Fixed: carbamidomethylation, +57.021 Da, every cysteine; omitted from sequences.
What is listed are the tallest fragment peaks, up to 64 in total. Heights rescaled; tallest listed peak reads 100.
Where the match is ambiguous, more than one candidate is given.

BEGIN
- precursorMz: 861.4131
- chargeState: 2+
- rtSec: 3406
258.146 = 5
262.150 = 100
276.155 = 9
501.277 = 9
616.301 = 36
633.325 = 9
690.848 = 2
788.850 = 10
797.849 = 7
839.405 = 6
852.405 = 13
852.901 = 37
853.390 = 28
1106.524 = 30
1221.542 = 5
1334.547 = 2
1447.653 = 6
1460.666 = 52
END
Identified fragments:
262.150  y2 +SR
1106.524  y10
1221.542  y11 +D
501.277  b4
616.301  b5 +D
1460.666  b13
1447.653  y13-NH3
852.405  precursor-H2O^2
852.901  precursor-NH3^2
Best match: TRKDDGSQWTVADSR 60%

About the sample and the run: Organism of origin: Pseudomonas putida KT2440. Experimental condition: strain: PaW85 (KT2440 isogenic); material: whole cells; genotype: wild type; medium: M9 glucose + casamino acids; time: mid-log phase. Proteins were digested with trypsin. The peptides were measured on LTQ Orbitrap XL.